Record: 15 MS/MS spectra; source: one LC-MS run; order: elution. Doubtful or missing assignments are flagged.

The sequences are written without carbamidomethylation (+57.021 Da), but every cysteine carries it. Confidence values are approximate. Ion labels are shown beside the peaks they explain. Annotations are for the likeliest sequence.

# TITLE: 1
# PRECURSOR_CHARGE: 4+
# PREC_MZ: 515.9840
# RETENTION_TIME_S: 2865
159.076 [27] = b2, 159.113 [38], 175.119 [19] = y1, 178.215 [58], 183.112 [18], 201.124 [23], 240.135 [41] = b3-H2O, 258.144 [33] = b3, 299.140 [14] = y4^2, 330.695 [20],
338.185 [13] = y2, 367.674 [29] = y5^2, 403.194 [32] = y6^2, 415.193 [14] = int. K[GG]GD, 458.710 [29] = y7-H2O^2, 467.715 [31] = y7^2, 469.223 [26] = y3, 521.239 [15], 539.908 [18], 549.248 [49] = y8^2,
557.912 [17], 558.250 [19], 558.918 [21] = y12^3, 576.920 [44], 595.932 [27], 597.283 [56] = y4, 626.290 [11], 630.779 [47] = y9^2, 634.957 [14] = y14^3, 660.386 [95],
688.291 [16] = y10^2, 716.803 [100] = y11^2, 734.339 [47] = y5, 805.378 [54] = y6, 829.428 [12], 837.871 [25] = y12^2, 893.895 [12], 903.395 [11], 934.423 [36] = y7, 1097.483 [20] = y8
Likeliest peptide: ASVEK[GG]GDYYEAHQMYR
Probability correct: 99%
Alternative assignments: nothing close
Theoretical neutral mass: 2059.9058 Da
Residues whose order the peaks leave open: A1-S2

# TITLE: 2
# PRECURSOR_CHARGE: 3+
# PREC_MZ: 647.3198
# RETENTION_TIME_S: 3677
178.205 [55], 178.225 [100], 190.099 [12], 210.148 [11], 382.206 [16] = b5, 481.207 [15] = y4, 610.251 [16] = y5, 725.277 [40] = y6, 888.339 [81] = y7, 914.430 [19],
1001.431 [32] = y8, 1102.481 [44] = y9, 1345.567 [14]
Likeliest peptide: IPGGGITK[GG]TLYDESCSK
Probability correct: 90%
Alternative assignments: nothing close
Theoretical neutral mass: 1938.9357 Da
Residues whose order the peaks leave open: I1-G5, I6-K8, S14-K17

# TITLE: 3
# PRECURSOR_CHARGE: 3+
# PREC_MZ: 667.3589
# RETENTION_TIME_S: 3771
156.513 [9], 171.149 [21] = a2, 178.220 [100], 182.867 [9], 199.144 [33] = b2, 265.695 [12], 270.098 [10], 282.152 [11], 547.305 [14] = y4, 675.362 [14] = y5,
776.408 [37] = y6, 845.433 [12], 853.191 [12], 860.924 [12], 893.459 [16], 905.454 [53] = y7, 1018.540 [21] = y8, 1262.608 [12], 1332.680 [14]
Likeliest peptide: VVLNK[GG]ADQIETQQLMR
Probability correct: 90%
Alternative assignments: nothing close
Theoretical neutral mass: 1999.0521 Da
Residues whose order the peaks leave open: L3-Q8, Q13-R16

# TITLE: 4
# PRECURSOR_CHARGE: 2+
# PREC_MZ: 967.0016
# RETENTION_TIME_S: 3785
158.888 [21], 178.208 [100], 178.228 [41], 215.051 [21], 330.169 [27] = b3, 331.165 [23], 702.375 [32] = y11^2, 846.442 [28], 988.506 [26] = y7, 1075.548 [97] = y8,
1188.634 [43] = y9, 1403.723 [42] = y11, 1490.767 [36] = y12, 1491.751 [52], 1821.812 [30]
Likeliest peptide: IESLSSQLSNLQK[GG]ESR
Probability correct: 90%
Alternative assignments: nothing close
Theoretical neutral mass: 1931.9912 Da
Residues whose order the peaks leave open: I1-S3, S6-Q7, N10-R16

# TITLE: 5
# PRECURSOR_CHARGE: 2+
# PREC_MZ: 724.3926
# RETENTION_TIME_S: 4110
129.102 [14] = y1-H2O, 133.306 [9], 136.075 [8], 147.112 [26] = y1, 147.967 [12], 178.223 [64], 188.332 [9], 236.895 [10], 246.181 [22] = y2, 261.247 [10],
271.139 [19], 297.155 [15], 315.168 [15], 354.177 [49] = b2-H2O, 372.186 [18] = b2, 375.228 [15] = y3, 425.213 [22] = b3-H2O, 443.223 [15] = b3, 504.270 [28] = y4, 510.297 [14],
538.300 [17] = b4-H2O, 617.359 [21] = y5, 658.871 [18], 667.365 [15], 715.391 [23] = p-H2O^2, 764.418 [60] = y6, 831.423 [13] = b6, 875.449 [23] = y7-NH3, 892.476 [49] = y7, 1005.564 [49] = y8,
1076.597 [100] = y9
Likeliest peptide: EK[GG]ALQFLEEVK
Probability correct: 99%
Alternative assignments: nothing close
Theoretical neutral mass: 1446.7718 Da
Residues whose order the peaks leave open: E1-K2

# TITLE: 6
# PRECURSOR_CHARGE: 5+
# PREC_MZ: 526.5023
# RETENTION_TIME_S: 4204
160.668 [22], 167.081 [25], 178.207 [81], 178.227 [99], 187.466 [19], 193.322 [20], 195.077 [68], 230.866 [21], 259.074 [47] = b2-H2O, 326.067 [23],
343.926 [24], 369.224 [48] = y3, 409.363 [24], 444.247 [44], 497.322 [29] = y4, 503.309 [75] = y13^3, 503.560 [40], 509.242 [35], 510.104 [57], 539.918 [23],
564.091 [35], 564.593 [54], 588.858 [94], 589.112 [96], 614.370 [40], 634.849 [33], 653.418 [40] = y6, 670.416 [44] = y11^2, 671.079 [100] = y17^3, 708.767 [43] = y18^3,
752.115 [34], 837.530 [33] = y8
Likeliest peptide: EM[Oxidation]VELPLRHPALFK[GG]AIGVKPPR
Probability correct: 90%
Alternative assignments: nothing close
Theoretical neutral mass: 2627.4734 Da
Residues whose order the peaks leave open: E1-E4, P6-H9, P10-A11, L12-K14, A15-I16, G17-V18, P20-R22

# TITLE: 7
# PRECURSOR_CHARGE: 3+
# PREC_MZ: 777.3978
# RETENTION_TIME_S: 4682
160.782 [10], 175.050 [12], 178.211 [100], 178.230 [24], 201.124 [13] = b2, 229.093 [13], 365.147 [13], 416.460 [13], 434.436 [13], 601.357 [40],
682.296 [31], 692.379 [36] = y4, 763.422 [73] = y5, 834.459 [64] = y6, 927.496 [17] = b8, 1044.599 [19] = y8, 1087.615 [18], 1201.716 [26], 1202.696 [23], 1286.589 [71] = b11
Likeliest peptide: TVLEHYALEDDPLAAFK[GG]QR
Probability correct: 90%
Alternative assignments: nothing close
Theoretical neutral mass: 2329.1703 Da
Residues whose order the peaks leave open: T1-V2, L3-L8, E9-D11, P12-L13, F16-R19

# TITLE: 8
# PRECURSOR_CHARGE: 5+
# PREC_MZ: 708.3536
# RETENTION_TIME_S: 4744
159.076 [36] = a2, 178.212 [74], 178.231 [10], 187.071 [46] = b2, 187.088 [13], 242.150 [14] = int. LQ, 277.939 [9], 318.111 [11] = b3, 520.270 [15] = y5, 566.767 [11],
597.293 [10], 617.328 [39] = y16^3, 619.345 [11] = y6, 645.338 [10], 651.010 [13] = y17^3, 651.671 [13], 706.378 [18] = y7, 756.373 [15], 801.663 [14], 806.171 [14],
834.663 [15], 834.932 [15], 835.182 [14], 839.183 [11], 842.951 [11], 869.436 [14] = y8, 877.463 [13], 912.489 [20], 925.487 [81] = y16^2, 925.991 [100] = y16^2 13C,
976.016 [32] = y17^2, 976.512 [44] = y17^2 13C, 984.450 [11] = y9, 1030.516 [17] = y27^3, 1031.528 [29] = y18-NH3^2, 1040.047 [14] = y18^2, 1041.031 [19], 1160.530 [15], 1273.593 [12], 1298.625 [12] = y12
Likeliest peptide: GEMMDLQHGSLFLQTPK[GG]IVADKDYSVTANSK
Probability correct: 80%
Alternative assignments: GEMMDLQHGSLFLQTPKIVADK[GG]DYSVTANSK (10%)
The doubt is over which residue is modified.

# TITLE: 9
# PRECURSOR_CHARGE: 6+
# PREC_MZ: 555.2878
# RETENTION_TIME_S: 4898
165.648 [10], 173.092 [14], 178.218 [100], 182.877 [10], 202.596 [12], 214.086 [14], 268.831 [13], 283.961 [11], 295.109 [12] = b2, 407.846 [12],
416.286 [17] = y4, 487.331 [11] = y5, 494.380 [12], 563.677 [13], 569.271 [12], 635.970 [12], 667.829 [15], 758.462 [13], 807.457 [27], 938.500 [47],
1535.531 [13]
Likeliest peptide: FM[Oxidation]QASEDLLKEHYVDLK[GG]DRPFFAGLVK
Probability correct: 30%
Alternative assignments: FM[Oxidation]QASEDLLK[GG]EHYVDLKDRPFFAGLVK (30%)
The doubt is over which residue is modified.

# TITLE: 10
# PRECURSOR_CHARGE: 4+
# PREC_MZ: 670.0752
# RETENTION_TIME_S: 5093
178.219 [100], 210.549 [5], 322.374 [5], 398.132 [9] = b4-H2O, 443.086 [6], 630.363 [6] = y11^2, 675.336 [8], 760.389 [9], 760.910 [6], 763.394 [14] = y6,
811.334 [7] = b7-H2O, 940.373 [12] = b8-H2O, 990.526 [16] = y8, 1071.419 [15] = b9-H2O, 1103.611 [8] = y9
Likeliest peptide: EGNDLYHEMIESGVINLK[GG]DATSK
Probability correct: 60%
Alternative assignments: nothing close

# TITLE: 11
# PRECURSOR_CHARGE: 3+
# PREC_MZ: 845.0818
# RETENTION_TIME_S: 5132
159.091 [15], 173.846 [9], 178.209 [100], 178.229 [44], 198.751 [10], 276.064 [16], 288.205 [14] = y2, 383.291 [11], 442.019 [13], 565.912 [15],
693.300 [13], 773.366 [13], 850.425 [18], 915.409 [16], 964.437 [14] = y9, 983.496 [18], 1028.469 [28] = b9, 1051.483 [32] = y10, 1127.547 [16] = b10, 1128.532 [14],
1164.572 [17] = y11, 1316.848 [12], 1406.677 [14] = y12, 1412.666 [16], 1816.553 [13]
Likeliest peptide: HGEIDYEAIVK[GG]LSDGFNGADLR
Probability correct: 90%
Alternative assignments: nothing close
Theoretical neutral mass: 2532.2245 Da
Residues whose order the peaks leave open: H1-I9, D14-D20, L21-R22

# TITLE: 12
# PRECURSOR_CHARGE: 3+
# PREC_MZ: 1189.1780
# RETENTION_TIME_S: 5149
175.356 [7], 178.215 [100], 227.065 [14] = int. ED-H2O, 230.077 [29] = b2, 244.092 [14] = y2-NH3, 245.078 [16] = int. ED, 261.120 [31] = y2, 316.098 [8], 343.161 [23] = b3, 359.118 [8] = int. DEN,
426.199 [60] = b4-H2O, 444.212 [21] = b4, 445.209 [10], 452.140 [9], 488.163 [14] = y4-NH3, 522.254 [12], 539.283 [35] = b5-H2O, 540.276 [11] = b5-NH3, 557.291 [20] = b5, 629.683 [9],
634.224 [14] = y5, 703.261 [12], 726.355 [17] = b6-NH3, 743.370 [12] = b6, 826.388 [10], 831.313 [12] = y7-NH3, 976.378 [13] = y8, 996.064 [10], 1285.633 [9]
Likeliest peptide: DNLTLWTSDMQGDGEEQNK[GG]EALQDVEDENQ
Probability correct: 90%
Alternative assignments: nothing close
Theoretical neutral mass: 3564.5071 Da
Residues whose order the peaks leave open: D1-N2, T7-L22, Q23-V25, E26-E28, N29-Q30

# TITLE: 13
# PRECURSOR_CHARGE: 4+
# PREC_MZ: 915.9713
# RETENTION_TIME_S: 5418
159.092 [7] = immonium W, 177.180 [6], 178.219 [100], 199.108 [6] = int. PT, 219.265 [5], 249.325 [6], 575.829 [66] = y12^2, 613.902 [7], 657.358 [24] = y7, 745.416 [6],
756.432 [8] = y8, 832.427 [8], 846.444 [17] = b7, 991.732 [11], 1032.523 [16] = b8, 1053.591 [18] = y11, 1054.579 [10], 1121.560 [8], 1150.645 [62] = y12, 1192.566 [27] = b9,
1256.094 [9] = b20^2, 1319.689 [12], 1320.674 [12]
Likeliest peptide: RSIQFVDWCPTGFK[GG]VGINYQPPTVVPGGDLAK
Probability correct: 60%
Alternative assignments: nothing close

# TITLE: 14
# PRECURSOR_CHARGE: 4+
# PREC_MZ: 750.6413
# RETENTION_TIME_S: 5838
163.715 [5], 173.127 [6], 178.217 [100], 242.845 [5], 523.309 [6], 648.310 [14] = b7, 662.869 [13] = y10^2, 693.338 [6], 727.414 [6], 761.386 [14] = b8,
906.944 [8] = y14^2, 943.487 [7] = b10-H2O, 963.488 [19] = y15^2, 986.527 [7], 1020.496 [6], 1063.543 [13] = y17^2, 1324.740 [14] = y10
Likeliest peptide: M[Oxidation]ITSAAGIISLLDEDEPQLK[GG]EFALHK
Probability correct: 85%
Alternative assignments: nothing close
Theoretical neutral mass: 2998.5321 Da
Residues whose order the peaks leave open: M1-G7, S10-L11, D13-E16, P17-K26

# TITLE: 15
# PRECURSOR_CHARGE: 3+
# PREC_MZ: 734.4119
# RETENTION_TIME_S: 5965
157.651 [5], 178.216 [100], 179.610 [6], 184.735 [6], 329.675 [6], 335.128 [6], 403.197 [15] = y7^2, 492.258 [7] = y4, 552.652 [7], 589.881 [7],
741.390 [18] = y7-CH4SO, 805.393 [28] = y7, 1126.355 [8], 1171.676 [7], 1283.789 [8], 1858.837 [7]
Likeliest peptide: STLLK[GG]LLTGELLPTDGM[Oxidation]IR
Probability correct: 60%
Alternative assignments: nothing close

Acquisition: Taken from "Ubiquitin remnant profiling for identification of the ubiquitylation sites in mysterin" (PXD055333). Species of origin: Homo sapiens. Conditions of this sample: strain: HEK293T; material: cells; genotype: mysterin RING finger and ATPase mutant (H4014N/K2426A/K2775A) overexpression; extract: K-ε-GG ubiquitin remnant peptide enrichment. Proteolytic enzyme: trypsin. How were the spectra acquired? On Orbitrap Fusion Lumos, using HCD.